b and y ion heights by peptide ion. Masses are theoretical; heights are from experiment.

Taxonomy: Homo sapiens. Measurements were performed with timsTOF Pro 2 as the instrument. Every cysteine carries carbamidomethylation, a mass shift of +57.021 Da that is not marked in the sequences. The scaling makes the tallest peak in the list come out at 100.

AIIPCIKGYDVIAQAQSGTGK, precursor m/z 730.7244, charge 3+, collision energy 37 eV
298.21 13 b3+
362.20 24 y4+
388.70 64 y8++
424.22 35 y9++
449.24 32 y5+
566.30 41 b10++
577.29 62 y6+
615.83 41 b11++
648.33 66 y7+
668.38 34 b6+
776.39 69 y8+
818.44 40 y16++
847.43 100 y9+
853.50 31 b8+
898.45 26 y17++
946.98 51 y18++
960.51 46 y10+
994.02 48 b19++
1003.52 31 y19++
1016.56 32 b9+
1059.58 39 y11+
1131.59 31 b10+
1174.61 34 y12+
1230.66 43 b11+
1343.74 28 b12+
1394.69 22 y14+
1414.78 48 b13+
1522.79 13 y15+

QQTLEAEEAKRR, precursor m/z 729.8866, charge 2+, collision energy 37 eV
530.35 100 y4+
659.39 72 y5+
859.47 96 y7+
1101.60 44 y9+
1202.65 28 y10+
1284.65 26 b11+

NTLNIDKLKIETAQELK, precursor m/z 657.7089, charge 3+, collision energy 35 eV
216.10 38 b2+
260.20 24 y2+
329.18 52 b3+
389.24 40 y3+
443.22 52 b4+
517.30 44 y4+
520.81 20 b9++
530.31 36 y9++
556.31 32 b5+
588.34 23 y5+
641.87 10 b11++
650.90 100 y11++
689.38 47 y6+
692.40 35 b12++
708.41 26 y12++
764.95 60 y13++
799.43 18 b7+
818.43 34 y7+
821.97 60 y14++
878.51 35 y15++
912.51 34 b8+
913.01 36 b16++
929.04 48 y16++
931.51 38 y8+
1040.61 27 b9+
1059.60 22 y9+
1172.69 29 y10+
1383.78 21 b12+
1415.81 4 y12+

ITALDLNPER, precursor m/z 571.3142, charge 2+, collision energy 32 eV
215.14 48 b2+
286.18 58 b3+
514.29 39 b5+
515.26 72 y4+
628.34 77 y5+
741.41 44 b7+
743.37 48 y6+
856.45 81 y7+
927.49 100 y8+
1028.54 28 y9+

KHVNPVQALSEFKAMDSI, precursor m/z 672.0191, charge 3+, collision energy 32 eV
219.13 6 y2+
338.20 66 b6++
402.23 100 b7++
437.75 40 b8++
465.20 16 y4+
479.27 55 b4+
494.29 61 b9++
537.81 56 b10++
576.33 35 b5+
602.33 73 b11++
664.33 97 y6+
675.39 39 b6+
675.86 39 b12++
739.91 64 b13++
775.43 24 b14++
803.45 38 b7+
811.40 69 y7+
825.41 40 y15++
840.95 34 b15++
874.49 14 b8+
898.46 50 b16++
940.44 46 y8+
941.98 29 b17++
943.48 33 y17++
987.57 35 b9+
1027.48 73 y9+
1140.56 54 y10+
1203.65 39 b11+
1211.60 33 y11+
1339.66 42 y12+

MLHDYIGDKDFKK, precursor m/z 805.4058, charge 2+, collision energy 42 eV
382.19 54 b3+
422.28 100 y3+
497.22 97 b4+
537.30 23 y4+
660.28 41 b5+
665.40 44 y5+
773.37 36 b6+
780.43 6 y6+
837.45 78 y7+
945.41 57 b8+
950.53 70 y8+
1073.51 51 b9+
1113.59 29 y9+
1188.54 36 b10+
1228.62 30 y10+
1335.60 29 b11+
1463.70 29 b12+

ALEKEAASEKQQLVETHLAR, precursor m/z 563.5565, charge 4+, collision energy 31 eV
299.18 39 y5++
359.24 50 y3+
413.23 100 y7++
442.27 71 b4+
469.77 38 y8++
496.30 53 y4+
571.31 30 b5+
593.31 70 b11++
597.35 20 y5+
642.35 71 b6+
657.34 45 b12++
661.88 46 y11++
713.38 22 b7+
713.88 43 b13++
726.39 64 y6+
726.40 54 y12++
800.41 28 b8+
805.44 58 y14++
825.46 38 y7+
827.94 5 b15++
840.96 37 y15++
905.48 52 y16++
929.46 41 b9+
938.54 25 y8+
1057.55 46 b10+
1066.60 31 y9+
1194.66 46 y10+

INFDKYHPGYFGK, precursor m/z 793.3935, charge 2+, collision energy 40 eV
228.13 30 b2+
351.20 31 y3+
375.20 8 b3+
490.23 44 b4+
514.27 33 y4+
571.29 27 y5+
618.32 37 b5+
668.34 100 y6+
781.39 24 b6+
805.40 36 y7+
918.45 93 b7+
968.46 20 y8+
1072.52 12 b9+
1096.56 17 y9+
1211.58 19 y10+
1235.58 7 b10+
1358.65 15 y11+
1382.65 11 b11+
1439.67 12 b12+

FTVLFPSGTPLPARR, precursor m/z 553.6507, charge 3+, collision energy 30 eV
434.26 32 y8++
461.28 53 b4+
477.78 75 y9++
499.31 9 y4+
526.30 86 y10++
599.84 100 y11++
656.38 69 y12++
705.91 95 y13++
709.45 68 y6+
756.44 55 y14++
1051.60 21 y10+

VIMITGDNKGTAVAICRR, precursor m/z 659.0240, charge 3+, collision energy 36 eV
344.20 73 b3+
457.28 21 b4+
473.77 44 y8++
558.33 32 b5+
601.32 24 b12++
623.35 48 y11++
680.86 100 y12++
709.37 61 y13++
759.89 23 y14++
774.44 35 y6+
816.44 23 y15++
845.48 61 y7+
881.96 68 y16++
900.98 60 b17++
938.50 39 y17++

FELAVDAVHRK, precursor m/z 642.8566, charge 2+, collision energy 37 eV
277.12 67 b2+
303.21 39 y2+
390.20 48 b3+
440.27 32 y3+
461.24 44 b4+
539.34 22 y4+
560.31 27 b5+
610.38 39 y5+
675.33 31 b6+
725.41 88 y6+
746.37 42 b7+
824.47 37 y7+
895.51 100 y8+
1008.59 78 y9+
1137.64 31 y10+
1138.60 22 b10+

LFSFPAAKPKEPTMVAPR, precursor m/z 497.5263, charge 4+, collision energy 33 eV
272.17 34 y2+
343.21 30 y3+
386.21 42 y7++
442.28 45 y4+
563.31 31 y10++
573.32 30 y5+
627.36 35 y11++
662.87 35 y12++
674.37 32 y6+
698.39 73 y13++
746.92 33 y14++
771.42 100 y7+
863.97 15 y16++
900.46 32 y8+
1028.56 4 y9+
1125.61 63 y10+
1253.70 21 y11+